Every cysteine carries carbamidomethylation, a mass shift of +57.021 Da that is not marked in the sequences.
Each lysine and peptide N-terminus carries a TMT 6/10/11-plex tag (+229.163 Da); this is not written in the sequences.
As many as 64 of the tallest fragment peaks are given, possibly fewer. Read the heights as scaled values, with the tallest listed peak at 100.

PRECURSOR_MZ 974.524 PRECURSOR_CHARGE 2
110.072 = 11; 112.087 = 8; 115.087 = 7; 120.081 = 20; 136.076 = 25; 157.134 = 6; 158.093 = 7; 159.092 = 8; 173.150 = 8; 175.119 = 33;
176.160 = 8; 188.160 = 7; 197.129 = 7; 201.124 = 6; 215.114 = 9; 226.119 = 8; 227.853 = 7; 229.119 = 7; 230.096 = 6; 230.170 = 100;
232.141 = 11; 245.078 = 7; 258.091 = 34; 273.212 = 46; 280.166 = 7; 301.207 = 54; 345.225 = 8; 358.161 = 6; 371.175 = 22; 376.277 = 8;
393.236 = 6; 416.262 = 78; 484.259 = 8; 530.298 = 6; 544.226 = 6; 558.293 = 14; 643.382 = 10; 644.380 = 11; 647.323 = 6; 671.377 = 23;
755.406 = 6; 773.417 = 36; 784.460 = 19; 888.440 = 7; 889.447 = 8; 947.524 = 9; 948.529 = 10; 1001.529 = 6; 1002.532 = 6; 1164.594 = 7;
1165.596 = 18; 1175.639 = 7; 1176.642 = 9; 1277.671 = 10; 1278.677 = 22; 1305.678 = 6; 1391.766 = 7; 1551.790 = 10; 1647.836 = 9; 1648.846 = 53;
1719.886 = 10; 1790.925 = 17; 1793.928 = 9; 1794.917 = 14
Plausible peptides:
1) APCIIYIDEIDAIGR (very high, 99%)
PTMs: only the fixed ones; Calculated monoisotopic mass: 1947.0338 Da; Bond coverage: 12 of 14; Protein: EG:100G10.7 protein (Spg7, O76867); Residues: 433-447; Measured neutral mass: 1947.033 Da; Stretches of unproven order: P2-C3, I10-D11
Annotated peaks: 175.12 is y1; 232.14 is y2; 345.23 is y3; 416.26 is y4; 644.38 is y6; 773.42 is y7; 888.44 is y8; 1001.53 is y9; 1164.59 is y10; 1277.67 is y11; 1647.84 is y14; 301.21 is b1; 558.29 is b3; 671.38 is b4; 784.46 is b5; 947.52 is b6; 1175.64 is b8; 158.09 is y1-NH3; 215.11 is y2-NH3; 755.41 is y7-H2O; 273.21 is a1; 530.30 is a3; 643.38 is a4; 201.12 is int(ID-CO); 229.12 is int(ID); 230.10 is int(PC-CO); 245.08 is int(DE); 258.09 is int(PC); 358.16 is int(IDE); 371.18 is int(PCI); 484.26 is int(PCII); 647.32 is int(PCIIY); 112.09 is Imm-R-NH3; 136.08 is Imm-Y; 230.17 is cleaved tag; 948.53 is b6+i; 1002.53 is y9+i; 1176.64 is b8+i

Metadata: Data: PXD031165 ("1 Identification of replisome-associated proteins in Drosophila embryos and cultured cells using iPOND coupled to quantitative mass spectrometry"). This one is from Drosophila melanogaster. Sample conditions: extract: iPOND streptavidin pull-down of EdU-labelled nascent chromatin; multiplexed conditions: EdU pulse and thymidine chase replicates. Peptides were generated by digestion with trypsin. Precursors were fragmented using HCD.